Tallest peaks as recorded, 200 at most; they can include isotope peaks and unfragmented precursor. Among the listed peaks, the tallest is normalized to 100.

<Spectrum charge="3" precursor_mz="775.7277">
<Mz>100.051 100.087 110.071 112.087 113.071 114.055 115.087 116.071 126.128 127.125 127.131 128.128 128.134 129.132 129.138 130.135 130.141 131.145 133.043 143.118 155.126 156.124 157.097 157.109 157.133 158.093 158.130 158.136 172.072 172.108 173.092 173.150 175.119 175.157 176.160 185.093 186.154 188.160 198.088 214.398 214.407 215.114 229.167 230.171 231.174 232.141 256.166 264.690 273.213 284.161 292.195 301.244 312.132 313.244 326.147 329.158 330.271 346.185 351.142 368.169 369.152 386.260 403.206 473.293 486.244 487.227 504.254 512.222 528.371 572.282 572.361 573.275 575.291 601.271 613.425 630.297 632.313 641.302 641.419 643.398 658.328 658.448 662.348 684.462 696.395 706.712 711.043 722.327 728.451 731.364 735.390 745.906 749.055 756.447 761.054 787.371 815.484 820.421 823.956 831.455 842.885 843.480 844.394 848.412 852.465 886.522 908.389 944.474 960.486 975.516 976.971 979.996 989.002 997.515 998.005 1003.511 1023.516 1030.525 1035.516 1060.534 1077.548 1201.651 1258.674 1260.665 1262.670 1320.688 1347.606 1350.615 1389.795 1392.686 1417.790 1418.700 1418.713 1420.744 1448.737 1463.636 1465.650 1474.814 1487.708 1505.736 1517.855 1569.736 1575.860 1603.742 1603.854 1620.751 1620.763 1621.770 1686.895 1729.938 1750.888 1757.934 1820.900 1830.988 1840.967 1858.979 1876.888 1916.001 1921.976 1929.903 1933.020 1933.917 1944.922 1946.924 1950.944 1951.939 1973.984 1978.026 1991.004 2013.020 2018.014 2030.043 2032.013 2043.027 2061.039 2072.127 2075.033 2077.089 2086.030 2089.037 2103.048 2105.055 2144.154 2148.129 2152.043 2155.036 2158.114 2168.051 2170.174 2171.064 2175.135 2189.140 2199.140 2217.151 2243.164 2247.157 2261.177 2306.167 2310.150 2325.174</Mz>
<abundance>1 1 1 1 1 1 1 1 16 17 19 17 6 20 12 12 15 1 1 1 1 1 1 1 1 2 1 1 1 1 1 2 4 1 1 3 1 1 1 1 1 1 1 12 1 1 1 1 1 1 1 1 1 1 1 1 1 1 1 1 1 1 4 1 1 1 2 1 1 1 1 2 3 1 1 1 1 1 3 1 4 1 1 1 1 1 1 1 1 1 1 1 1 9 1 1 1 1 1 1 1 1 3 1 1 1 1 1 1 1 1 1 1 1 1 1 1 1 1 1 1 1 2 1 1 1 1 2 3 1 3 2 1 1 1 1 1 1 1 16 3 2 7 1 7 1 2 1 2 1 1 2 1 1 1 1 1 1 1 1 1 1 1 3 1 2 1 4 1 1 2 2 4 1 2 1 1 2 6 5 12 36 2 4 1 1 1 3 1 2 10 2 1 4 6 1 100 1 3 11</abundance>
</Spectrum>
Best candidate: [Acetyl]-AAVK[TMT6plex]DSC[Carbamidomethyl]GK[TMT6plex]GEM[Oxidation]ATGNGR
Conf.: very likely, 90%
Could also be: none found
Molecular formula: C88[13C]8H163N27[15N]2O33S2
Precursor error: -0.3 ppm
Bonds covered: 17 of 17
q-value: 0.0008
Organism: Homo sapiens
Residues whose order the peaks leave open: none
Fragment annotation: 175.119 y1, 232.141 y2, 346.185 y3, 403.206 y4, 504.254 y5, 575.291 y6, 722.327 y7, 908.389 y9, 1569.736 y13, 842.885 y14²⁺, 114.055 b1, 185.093 b2, 284.161 b3, 641.419 b4, 756.447 b5, 843.480 b6, 1003.511 b7, 1060.534 b8, 1417.790 b9, 1474.814 b10, 1603.854 b11, 1750.888 b12, 157.109 y1-H2O, 158.093 y1-NH3, 215.114 y2-NH3, 329.158 y3-NH3, 486.244 y5-H2O, 487.227 y5-NH3, 658.328 y7-CH4SO, 787.371 y8-CH4SO, 844.394 y9-CH4SO, 1201.651 y10-CH4SO, 1258.674 y11-CH4SO, 1418.700 y12-CH4SO, 1505.736 y13-CH4SO, 1620.763 y14-CH4SO, 1978.026 y15-CH4SO, 2077.089 y16-CH4SO, 2148.129 y17-CH4SO, 1686.895 b12-CH4SO, 1757.934 b13-CH4SO, 1858.979 b14-CH4SO, 1916.001 b15-CH4SO, 2030.043 b16-CH4SO, 157.097 a2, 256.166 a3, 613.425 a4, 728.451 a5, 815.484 a6, 975.516 a7, 1389.795 a9, 1575.860 a11, 2325.174 p, 112.087 immonium R-NH3, 133.043 immonium C(cam), 230.171 cleaved tag, 126.128 reporter, 127.125 reporter, 127.131 reporter, 128.128 reporter, 128.134 reporter, 129.132 reporter, 129.138 reporter, 130.135 reporter, 130.141 reporter, 131.145 reporter, 231.174 cleaved tag isotope, 1621.770 y14-CH4SO isotope

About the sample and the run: This sample is of Homo sapiens origin. Digestion enzyme: trypsin. MS/MS acquired on Q Exactive HF-X. Fragments with a clear isotope pattern were recalculated as singly charged ions.